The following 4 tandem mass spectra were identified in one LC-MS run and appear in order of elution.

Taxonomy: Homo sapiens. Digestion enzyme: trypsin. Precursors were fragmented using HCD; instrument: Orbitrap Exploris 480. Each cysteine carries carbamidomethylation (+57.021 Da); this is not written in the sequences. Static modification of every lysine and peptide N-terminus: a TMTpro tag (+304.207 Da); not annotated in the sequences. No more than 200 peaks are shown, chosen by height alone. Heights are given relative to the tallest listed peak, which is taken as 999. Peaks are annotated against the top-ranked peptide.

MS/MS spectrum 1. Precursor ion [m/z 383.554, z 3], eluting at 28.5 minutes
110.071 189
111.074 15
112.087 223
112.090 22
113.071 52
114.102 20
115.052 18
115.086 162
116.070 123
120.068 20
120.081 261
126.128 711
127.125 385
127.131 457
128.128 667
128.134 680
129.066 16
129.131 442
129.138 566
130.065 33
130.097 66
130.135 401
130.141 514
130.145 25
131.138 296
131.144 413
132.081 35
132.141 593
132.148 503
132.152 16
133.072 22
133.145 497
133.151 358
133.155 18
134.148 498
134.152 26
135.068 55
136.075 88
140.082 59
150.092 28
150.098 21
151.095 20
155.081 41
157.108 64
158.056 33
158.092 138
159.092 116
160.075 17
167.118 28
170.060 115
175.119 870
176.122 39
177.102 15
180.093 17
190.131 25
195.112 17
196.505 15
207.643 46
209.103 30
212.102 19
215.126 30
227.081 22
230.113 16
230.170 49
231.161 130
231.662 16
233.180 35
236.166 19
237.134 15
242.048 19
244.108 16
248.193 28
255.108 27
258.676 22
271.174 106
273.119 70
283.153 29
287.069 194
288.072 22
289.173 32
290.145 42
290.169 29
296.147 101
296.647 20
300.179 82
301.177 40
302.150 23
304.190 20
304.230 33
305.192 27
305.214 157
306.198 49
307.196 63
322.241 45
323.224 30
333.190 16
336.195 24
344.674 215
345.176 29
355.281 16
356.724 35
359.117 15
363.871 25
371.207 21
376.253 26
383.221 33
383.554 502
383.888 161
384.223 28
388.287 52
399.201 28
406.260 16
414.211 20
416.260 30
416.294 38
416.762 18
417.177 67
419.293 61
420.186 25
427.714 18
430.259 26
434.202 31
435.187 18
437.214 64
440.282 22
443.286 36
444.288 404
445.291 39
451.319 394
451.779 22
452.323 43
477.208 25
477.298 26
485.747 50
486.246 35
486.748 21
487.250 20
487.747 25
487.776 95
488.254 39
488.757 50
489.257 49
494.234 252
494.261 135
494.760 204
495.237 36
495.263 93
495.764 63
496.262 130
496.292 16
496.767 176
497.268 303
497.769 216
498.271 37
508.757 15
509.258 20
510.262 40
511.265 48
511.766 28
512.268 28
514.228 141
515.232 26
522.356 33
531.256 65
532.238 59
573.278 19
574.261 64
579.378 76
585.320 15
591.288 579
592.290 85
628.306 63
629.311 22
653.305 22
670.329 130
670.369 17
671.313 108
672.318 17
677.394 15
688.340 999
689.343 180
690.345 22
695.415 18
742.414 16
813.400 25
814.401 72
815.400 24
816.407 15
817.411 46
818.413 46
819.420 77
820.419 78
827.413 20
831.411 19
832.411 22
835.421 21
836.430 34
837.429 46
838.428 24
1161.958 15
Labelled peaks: imm(R-NH3) = 112.087 | imm(F) = 120.081 | tag reporter = 126.128 | tag reporter = 127.125 | tag reporter = 127.131 | tag reporter = 128.128 | tag reporter = 128.134 | tag reporter = 129.131 | tag reporter = 129.138 | tag reporter = 130.135 | tag reporter = 130.141 | tag reporter = 130.145 | tag reporter = 131.138 | tag reporter = 131.144 | tag reporter = 132.141 | tag reporter = 132.148 | tag reporter = 132.152 | tag reporter = 133.145 | tag reporter = 133.151 | tag reporter = 133.155 | tag reporter = 134.148 | tag reporter = 134.152 | int PG = 155.081 | y1-H2O = 157.108 | y1-NH3 = 158.092 | int PP-CO = 167.118 | y1 = 175.119 | y1 iso1 = 176.122 | int PP = 195.112 | b1++ = 231.161 | b1++ iso1 = 231.662 | b2-NH3++ = 271.174 | y2-NH3 = 273.119 | y2 = 290.145 | y5++ = 296.147 | y5++ iso1 = 296.647 | int PGF = 302.150 | cleaved tag = 305.214 | y6++ = 344.674 | y6++ iso1 = 345.176 | b4++ = 356.724 | precursor+++ = 383.554 | precursor+++ iso1 = 383.888 | precursor+++ iso2 = 384.223 | int PPGF = 399.201 | int PGFD = 417.177 | y3-NH3 = 420.186 | b5++ = 430.259 | y3 = 437.214 | y4-NH3 = 477.208 | b6++ = 487.776 | y4 = 494.234 | y4 iso1 = 495.237 | int PPGFD = 514.228 | int PPGFD iso1 = 515.232 | y5-H2O = 573.278 | y5-NH3 = 574.261 | y5 = 591.288 | y5 iso1 = 592.290 | y6-H2O = 670.329 | y6-NH3 = 671.313 | y6-NH3 iso1 = 672.318 | y6 = 688.340 | y6 iso1 = 689.343 | y6 iso2 = 690.345 | b4-NH3 = 695.415
Peptide matches: {"RPPGFDR": 0.99}
PTMs: only the fixed ones
Calculated monoisotopic mass: 1147.6423 Da
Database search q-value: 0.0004
Source protein: Dolichyl-diphosphooligosaccharide--protein glycosyltransferase subunit STT3A (STT3A, P46977)
Precursor neutral mass: 1147.640 Da
Order not shown by the fragments: none

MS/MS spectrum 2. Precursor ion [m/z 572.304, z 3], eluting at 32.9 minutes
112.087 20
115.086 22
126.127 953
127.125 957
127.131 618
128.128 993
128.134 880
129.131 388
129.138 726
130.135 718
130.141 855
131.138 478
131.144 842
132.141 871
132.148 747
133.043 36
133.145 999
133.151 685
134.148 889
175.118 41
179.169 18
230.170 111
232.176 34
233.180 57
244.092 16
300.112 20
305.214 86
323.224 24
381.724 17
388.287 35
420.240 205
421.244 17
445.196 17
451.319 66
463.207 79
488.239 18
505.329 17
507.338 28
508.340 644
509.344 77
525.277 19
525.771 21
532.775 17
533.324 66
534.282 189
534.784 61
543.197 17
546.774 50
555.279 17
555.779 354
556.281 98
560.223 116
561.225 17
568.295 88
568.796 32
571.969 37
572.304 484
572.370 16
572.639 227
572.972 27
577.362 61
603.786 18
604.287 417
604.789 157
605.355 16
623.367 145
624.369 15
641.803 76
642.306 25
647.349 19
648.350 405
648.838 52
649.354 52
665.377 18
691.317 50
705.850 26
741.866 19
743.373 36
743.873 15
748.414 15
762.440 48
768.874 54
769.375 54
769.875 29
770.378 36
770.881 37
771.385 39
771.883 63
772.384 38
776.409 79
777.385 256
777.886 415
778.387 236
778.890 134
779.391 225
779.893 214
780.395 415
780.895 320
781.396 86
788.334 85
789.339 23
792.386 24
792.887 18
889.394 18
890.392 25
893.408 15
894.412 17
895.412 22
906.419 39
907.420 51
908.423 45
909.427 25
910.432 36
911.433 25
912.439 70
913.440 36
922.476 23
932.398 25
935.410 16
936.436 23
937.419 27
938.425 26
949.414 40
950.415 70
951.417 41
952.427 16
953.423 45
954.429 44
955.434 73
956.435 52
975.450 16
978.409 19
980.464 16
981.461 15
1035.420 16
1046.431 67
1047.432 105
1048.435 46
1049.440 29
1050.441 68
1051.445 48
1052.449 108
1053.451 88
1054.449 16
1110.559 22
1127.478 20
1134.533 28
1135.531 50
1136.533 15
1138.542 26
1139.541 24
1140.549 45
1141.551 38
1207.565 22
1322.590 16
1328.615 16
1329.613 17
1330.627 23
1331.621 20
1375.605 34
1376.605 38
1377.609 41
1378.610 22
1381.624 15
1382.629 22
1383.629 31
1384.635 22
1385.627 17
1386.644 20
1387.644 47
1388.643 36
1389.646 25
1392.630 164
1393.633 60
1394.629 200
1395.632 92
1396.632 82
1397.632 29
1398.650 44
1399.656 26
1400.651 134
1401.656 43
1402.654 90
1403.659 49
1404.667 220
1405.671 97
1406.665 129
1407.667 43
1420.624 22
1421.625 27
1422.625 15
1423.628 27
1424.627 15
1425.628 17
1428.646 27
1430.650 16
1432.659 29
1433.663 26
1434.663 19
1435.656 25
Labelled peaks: imm(R-NH3) = 112.087 | tag reporter = 126.127 | tag reporter = 127.125 | tag reporter = 127.131 | tag reporter = 128.128 | tag reporter = 128.134 | tag reporter = 129.131 | tag reporter = 129.138 | tag reporter = 130.135 | tag reporter = 130.141 | tag reporter = 131.138 | tag reporter = 131.144 | tag reporter = 132.141 | tag reporter = 132.148 | imm(C(cam)) = 133.043 | tag reporter = 133.145 | tag reporter = 133.151 | tag reporter = 134.148 | cleaved tag = 305.214 | y4-NH3++ = 381.724 | b1 = 420.240 | b1 iso1 = 421.244 | int QCR = 445.196 | y1 = 451.319 | a2 = 505.329 | y2 = 508.340 | y2 iso1 = 509.344 | y6-H2O++ = 525.277 | y6-NH3++ = 525.771 | b2 = 533.324 | y6++ = 534.282 | y6++ iso1 = 534.784 | b6++ = 546.774 | int DQCR = 560.223 | int DQCR iso1 = 561.225 | precursor+++ = 572.304 | precursor+++ iso1 = 572.639 | precursor+++ iso2 = 572.972 | b7++ = 604.287 | b7++ iso1 = 604.789 | y3-H2O = 605.355 | y3 = 623.367 | y3 iso1 = 624.369 | b3 = 648.350 | b3 iso1 = 649.354 | a4 = 748.414 | y4-NH3 = 762.440 | b4 = 776.409 | y5-NH3 = 922.476 | b5 = 936.436 | b7 = 1207.565
Peptide matches: {"DLDQCRDGK": 0.99}
PTMs: only the fixed ones
Calculated monoisotopic mass: 1713.8965 Da
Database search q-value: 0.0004
Source protein: Protein S100-A10 (S100A10, P60903)
Precursor neutral mass: 1713.890 Da
Order not shown by the fragments: none

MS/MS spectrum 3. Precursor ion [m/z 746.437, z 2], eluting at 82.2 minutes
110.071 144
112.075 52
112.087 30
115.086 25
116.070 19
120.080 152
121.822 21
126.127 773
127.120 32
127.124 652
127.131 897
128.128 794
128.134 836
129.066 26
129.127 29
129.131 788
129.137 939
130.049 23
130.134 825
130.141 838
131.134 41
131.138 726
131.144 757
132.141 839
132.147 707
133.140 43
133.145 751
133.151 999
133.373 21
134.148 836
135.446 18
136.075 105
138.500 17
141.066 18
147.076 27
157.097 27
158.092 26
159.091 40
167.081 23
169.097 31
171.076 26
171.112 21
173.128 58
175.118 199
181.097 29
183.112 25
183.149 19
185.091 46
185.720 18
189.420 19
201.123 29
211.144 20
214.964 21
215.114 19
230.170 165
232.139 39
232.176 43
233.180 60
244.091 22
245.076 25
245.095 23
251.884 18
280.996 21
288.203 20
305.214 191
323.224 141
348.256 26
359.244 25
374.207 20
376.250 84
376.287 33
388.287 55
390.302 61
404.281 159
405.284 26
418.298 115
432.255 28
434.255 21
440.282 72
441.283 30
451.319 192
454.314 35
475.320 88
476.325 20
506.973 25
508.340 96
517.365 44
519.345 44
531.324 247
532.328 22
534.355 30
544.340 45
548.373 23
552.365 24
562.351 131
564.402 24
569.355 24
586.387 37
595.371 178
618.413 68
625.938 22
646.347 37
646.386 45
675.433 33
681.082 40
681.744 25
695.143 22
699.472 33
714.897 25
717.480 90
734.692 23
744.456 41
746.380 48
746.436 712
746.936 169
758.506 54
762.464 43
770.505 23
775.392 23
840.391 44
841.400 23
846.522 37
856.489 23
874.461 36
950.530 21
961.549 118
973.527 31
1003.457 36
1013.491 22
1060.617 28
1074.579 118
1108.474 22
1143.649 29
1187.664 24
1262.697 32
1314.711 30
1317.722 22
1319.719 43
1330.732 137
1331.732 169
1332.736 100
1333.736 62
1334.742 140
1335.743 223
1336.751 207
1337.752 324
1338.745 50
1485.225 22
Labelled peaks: imm(R-NH3) = 112.087 | tag reporter = 126.127 | tag reporter = 127.120 | tag reporter = 127.124 | tag reporter = 127.131 | tag reporter = 128.128 | tag reporter = 128.134 | tag reporter = 129.127 | tag reporter = 129.131 | tag reporter = 129.137 | tag reporter = 130.134 | tag reporter = 130.141 | tag reporter = 131.134 | tag reporter = 131.138 | tag reporter = 131.144 | tag reporter = 132.141 | tag reporter = 132.147 | tag reporter = 133.140 | tag reporter = 133.145 | tag reporter = 133.151 | tag reporter = 134.148 | y1-NH3 = 158.092 | y1 = 175.118 | y2-NH3 = 215.114 | y2 = 232.139 | cleaved tag = 305.214 | a1 = 390.302 | b1 = 418.298 | y4 = 432.255 | b2 = 519.345 | y5 = 531.324 | y5 iso1 = 532.328 | b3 = 618.413 | y6 = 646.347 | b4-H2O = 699.472 | b4 = 717.480 | precursor++ = 746.436 | precursor++ iso1 = 746.936 | y7 = 775.392 | b5 = 846.522 | y8 = 874.461 | b6 = 961.549 | y9 = 973.527 | b7 = 1060.617 | y10 = 1074.579 | b8-H2O = 1143.649
Peptide matches: {"LTVVEDVTVGR": 0.99}
PTMs: only the fixed ones
Calculated monoisotopic mass: 1490.8629 Da
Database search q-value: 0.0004
Source protein: Zinc finger FYVE domain-containing protein 21 (ZFYVE21, Q9BQ24)
Precursor neutral mass: 1490.859 Da
Order not shown by the fragments: T8-V9

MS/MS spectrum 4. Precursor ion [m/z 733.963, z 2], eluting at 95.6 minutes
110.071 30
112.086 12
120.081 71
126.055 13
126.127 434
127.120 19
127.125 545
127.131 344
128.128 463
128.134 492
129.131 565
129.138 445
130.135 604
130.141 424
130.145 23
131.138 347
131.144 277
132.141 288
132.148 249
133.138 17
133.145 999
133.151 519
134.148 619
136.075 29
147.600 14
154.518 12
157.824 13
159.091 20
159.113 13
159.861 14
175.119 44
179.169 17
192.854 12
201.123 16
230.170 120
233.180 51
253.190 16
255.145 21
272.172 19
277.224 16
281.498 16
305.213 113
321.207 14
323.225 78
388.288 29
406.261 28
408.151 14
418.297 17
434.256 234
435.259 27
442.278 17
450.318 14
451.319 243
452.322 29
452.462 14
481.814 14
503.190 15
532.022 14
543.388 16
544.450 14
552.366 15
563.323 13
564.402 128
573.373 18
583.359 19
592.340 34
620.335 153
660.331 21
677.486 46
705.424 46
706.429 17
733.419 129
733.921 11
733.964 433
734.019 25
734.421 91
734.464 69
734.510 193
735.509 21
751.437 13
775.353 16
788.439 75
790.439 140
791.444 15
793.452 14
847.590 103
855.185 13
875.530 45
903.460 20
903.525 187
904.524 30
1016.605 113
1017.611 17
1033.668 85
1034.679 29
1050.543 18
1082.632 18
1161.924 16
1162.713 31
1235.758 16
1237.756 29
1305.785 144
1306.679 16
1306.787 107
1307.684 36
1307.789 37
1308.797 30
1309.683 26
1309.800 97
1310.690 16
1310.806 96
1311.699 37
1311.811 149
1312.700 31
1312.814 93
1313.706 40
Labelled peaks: tag reporter = 126.127 | tag reporter = 127.120 | tag reporter = 127.125 | tag reporter = 127.131 | tag reporter = 128.128 | tag reporter = 128.134 | tag reporter = 129.131 | tag reporter = 129.138 | tag reporter = 130.135 | tag reporter = 130.141 | tag reporter = 130.145 | tag reporter = 131.138 | tag reporter = 131.144 | tag reporter = 132.141 | tag reporter = 132.148 | tag reporter = 133.138 | tag reporter = 133.145 | tag reporter = 133.151 | tag reporter = 134.148 | imm(W) = 159.091 | cleaved tag = 305.213 | a1 = 406.261 | b1 = 434.256 | b1 iso1 = 435.259 | y1 = 451.319 | y1 iso1 = 452.322 | y2 = 564.402 | a2 = 592.340 | b2 = 620.335 | y3 = 677.486 | a3 = 705.424 | a3 iso1 = 706.429 | precursor++ = 733.964 | precursor++ iso1 = 734.464 | b4 = 790.439 | b4 iso1 = 791.444 | y5 = 847.590 | a5 = 875.530 | b5 = 903.525 | b5 iso1 = 904.524 | b6 = 1016.605 | b6 iso1 = 1017.611 | y6 = 1033.668 | y6 iso1 = 1034.679
Peptide matches: {"EWLGLIK": 0.85, "another sequence or form": 0.15}
PTMs: only the fixed ones
Calculated monoisotopic mass: 1465.9154 Da
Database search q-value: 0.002
Source protein: Extracellular sulfatase Sulf-1 (SULF1, Q8IWU6)
Precursor neutral mass: 1465.911 Da
Order not shown by the fragments: L3-G4